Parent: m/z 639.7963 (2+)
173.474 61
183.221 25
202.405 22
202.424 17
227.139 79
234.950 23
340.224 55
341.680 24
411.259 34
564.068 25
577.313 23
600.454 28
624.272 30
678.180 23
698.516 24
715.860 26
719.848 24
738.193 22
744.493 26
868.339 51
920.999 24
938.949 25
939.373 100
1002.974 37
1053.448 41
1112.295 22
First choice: [Formyl]-VVLAEDC[Carbamidomethyl]WMK
Posterior probability: 40%
Lower-ranked matches: -
Fragment assignments: y4 (624.272), y6 (868.339), y7 (939.373), b2 (227.139), b3 (340.224), b4 (411.259)

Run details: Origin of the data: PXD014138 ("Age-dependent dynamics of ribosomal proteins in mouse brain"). This sample is of Mus musculus origin. Experimental condition: strain: CD-1 IGS. Digestion: trypsin. Instrument used: Orbitrap Fusion.